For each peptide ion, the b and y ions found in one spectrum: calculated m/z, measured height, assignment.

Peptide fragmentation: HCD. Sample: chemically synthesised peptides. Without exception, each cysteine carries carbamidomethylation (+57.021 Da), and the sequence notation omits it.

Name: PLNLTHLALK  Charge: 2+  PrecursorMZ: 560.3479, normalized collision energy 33
147.113 100 y1
211.144 87 b2
260.197 35 y2
325.187 63 b3
331.234 20 y3
338.692 10 b6^2
395.235 17 b7^2
430.753 33 b8^2
438.271 9 b4
444.318 11 y4
455.279 15 y8^2
487.295 7 b9^2
511.821 17 y9^2
539.319 13 b5
581.377 19 y5
676.378 18 b6
682.425 34 y6
795.509 17 y7
860.499 19 b8
909.552 74 y8
1022.636 23 y9

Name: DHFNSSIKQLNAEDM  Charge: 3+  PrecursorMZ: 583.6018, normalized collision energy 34
150.058 100 y1
253.093 100 b2
265.085 83 y2
301.122 2 b5^2
344.638 1 b6^2
394.128 2 y3
400.162 37 b3
465.165 1 y4
465.227 1 b8^2
514.204 17 b4
529.257 12 b9^2
531.268 2 y9^2
585.799 13 b10^2
601.237 14 b5
642.820 7 b11^2
678.339 7 b12^2
688.269 12 b6
800.374 6 b14^2
801.353 19 b7
929.448 5 b8
1057.506 3 b9
1170.590 3 b10

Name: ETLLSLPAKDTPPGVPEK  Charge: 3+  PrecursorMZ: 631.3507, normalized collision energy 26
147.113 3 y1
187.108 9 y3^2
231.098 9 b2
313.679 1 y6^2
344.182 10 b3
362.205 50 y7^2
373.208 23 y3
457.266 3 b4
529.298 1 y5
534.290 1 y10^2
534.800 2 b10^2
544.298 1 b5
569.809 1 y11^2
585.324 1 b11^2
618.335 83 y12^2
626.351 39 y6
674.877 29 y13^2
718.393 100 y14^2
723.404 40 y7
774.935 48 y15^2
824.451 6 y8
831.477 42 y16^2
882.001 5 y17^2
939.478 6 y9
1068.594 1 b10
1169.641 5 b11
1235.663 4 y12

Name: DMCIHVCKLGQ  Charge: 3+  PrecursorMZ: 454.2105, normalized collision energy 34
147.076 67 y1
204.098 30 y2
247.075 6 b2
317.182 4 y3
352.692 4 y6^2
407.105 5 b3
421.221 100 y7^2
445.277 16 y4
477.763 26 y8^2
557.778 78 y9^2
605.308 43 y5
623.299 8 y10^2
704.376 35 y6
841.435 24 y7
954.519 3 y8

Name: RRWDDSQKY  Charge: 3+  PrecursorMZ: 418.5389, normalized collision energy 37
157.108 4 b2^2
182.081 18 y1
250.148 2 b3^2
307.662 49 b4^2
310.176 4 y2
313.210 5 b2
365.175 100 b5^2
408.691 24 b6^2
472.720 13 b7^2
499.289 1 b3
536.768 7 b8^2
614.316 3 b4
729.343 2 b5
816.375 3 b6
944.433 1 b7

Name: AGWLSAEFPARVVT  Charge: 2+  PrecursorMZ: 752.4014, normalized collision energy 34
120.066 2 y1
129.066 2 b2
219.134 3 y2
315.145 100 b3
428.229 12 b4
474.303 4 y4
515.261 6 b5
545.341 3 y5
586.298 3 b6
593.804 2 b11^2
642.393 66 y6
715.341 3 b7
789.462 51 y7
862.409 1 b8
918.504 35 y8
989.541 36 y9
1076.573 96 y10
1186.600 3 b11
1189.658 22 y11
1285.669 2 b12
1375.737 1 y12

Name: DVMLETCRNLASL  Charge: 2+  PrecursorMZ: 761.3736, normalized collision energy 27
132.102 32 y1
215.103 63 b2
219.134 100 y2
290.171 15 y3
346.143 94 b3
459.227 23 b4
560.250 55 b9^2
588.270 15 b5
616.792 53 b10^2
652.310 17 b11^2
673.399 10 y6
833.430 23 y7
934.477 57 y8
1063.520 56 y9
1119.492 31 b9
1176.604 33 y10
1232.576 23 b10
1303.613 41 b11
1307.645 9 y11

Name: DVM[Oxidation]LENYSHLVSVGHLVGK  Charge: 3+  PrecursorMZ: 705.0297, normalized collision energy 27
147.113 1 y1
204.134 10 y2
215.103 30 b2
303.203 8 y3
362.138 50 b3
398.737 1 y8^2
416.287 5 y4
475.222 9 b4
553.346 5 y5
573.343 9 y11^2
604.265 2 b5
609.777 2 b10^2
610.367 17 y6
616.859 7 y12^2
698.391 9 y13^2
709.436 8 y7
755.412 44 y14^2
796.468 33 y8
819.934 67 y15^2
849.401 3 b15^2
876.476 100 y16^2
895.536 20 y9
949.993 90 y17^2
955.477 2 b17^2
1008.620 10 y10
1105.462 2 b9
1145.679 4 y11
1232.711 5 y12

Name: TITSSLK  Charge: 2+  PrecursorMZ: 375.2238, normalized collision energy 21
147.113 2 y1
215.139 20 b2
260.197 1 y2
316.187 1 b3
324.700 1 y6^2
347.229 2 y3
434.261 5 y4
535.309 100 y5
648.393 4 y6

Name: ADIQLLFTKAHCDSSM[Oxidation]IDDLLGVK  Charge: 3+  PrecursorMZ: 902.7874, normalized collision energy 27
147.113 34 y1
187.071 12 b2
300.155 36 b3
303.203 14 y3
428.214 49 b4
541.298 51 b5
619.848 11 b11^2
644.398 15 y6
654.382 11 b6
757.377 19 b13^2
803.366 12 y14^2
838.885 12 y15^2
872.509 14 y8
953.456 42 y17^2
1026.990 100 y18^2
1083.532 69 y19^2
1089.496 23 b19^2
1140.074 57 y20^2
1146.038 11 b20^2
1193.608 48 y11
1204.103 30 y21^2
1308.635 13 y12

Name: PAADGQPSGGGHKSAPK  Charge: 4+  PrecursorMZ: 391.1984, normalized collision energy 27
169.097 27 b2
240.134 22 b3
244.166 31 y2
341.517 73 y11^3
355.161 23 b4
391.219 18 y8^2
412.183 18 b5
419.730 59 y9^2
463.246 62 y10^2
511.773 100 y11^2
540.241 17 b6

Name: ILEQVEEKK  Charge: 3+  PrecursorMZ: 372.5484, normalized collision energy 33
138.108 3 y2^2
147.113 82 y1
227.175 37 b2
267.150 5 y4^2
275.208 96 y2
316.684 12 y5^2
356.218 6 b3
380.714 13 y6^2
404.250 54 y3
445.235 23 y7^2
484.277 18 b4
501.777 53 y8^2
533.293 85 y4
632.361 100 y5
760.420 70 y6
889.463 53 y7

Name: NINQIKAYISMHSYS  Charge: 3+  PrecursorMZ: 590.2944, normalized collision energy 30
106.050 42 y1
228.134 54 b2
269.113 21 y2
356.142 19 y6^2
356.145 19 y3
470.236 6 b4
493.204 39 y4
583.320 11 b5
624.245 12 y5
711.277 59 y6
771.375 100 y13^2
782.452 23 b7
824.361 38 y7
827.917 14 y14^2
945.515 20 b8
987.424 24 y8
1058.461 27 y9
1186.556 14 y10
1299.640 9 y11